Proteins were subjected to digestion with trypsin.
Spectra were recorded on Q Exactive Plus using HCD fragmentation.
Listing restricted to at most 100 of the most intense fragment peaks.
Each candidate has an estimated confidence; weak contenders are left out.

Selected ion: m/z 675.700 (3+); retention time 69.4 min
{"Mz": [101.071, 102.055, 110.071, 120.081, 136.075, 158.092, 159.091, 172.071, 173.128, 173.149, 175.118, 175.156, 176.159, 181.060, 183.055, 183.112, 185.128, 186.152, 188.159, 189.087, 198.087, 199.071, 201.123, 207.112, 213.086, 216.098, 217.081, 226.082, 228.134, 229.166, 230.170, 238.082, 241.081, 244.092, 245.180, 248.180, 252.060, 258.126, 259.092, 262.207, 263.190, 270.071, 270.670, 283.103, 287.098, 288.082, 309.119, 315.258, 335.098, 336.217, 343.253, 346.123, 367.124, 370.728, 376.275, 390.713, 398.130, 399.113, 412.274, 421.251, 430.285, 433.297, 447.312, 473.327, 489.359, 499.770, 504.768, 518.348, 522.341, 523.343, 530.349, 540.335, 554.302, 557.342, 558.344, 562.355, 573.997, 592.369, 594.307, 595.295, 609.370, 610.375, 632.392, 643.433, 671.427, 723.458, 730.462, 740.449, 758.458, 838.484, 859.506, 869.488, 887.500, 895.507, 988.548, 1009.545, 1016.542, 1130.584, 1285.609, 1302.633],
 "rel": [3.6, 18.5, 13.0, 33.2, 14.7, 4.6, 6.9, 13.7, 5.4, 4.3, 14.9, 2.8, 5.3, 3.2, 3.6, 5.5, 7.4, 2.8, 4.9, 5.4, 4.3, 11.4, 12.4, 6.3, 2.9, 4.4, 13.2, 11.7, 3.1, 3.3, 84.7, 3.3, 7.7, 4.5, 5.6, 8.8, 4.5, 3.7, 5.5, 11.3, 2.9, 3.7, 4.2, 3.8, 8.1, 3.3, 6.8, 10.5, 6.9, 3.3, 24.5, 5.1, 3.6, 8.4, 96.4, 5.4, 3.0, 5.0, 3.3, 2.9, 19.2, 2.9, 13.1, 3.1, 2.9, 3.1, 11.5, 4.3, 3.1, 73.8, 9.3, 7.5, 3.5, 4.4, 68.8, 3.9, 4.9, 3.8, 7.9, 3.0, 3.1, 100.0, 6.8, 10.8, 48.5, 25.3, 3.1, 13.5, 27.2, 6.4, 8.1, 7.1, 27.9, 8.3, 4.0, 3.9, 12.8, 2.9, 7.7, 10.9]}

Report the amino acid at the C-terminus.
The residue is lysine (K).

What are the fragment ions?
376.275 y1 +K(+229.16)
523.343 y2 +F
610.375 y3 +S
723.458 y4 +L
838.484 y5 +D
895.507 y6 +G
1009.545 y7 +N
343.253 b1 +(+229.16)-I
430.285 b2 +S
558.344 b3 +Q
671.427 b4 +L
758.458 b5 +S
887.500 b6 +E
1016.542 b7 +E
1130.584 b8 +N
1302.633 b10 +GD
592.369 y3-H2O
412.274 b2-H2O
540.335 b3-H2O
740.449 b5-H2O
869.488 b6-H2O
1285.609 b10-NH3
315.258 a1
530.349 a3
643.433 a4
730.462 a5
859.506 a6
988.548 a7
172.071 int. NG
173.128 int. LS-CO
183.112 int. LS-H2O
189.087 int. SE-CO
198.087 int. SQ-H2O
199.071 int. SE-H2O
201.123 int. LS
216.098 int. SQ
217.081 int. SE
226.082 int. EN-H2O
241.081 int. EE-H2O
244.092 int. EN
259.092 int. EE
287.098 int. NGD
346.123 int. SEE
101.071 imm Q
102.055 imm E
120.081 imm F
230.170 intact tag

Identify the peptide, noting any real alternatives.
(+229.16)-ISQLSEENGDLSFK(+229.16)
Reliability: 99%
Competing matches: none in contention

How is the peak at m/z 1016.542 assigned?
m/z 1016.542 = b7; the first 7 residues (ISQLSEE), charge 1+.

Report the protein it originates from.
Nuclear mitotic apparatus protein 1 (Numa1, E9Q7G0), residues 311 to 324.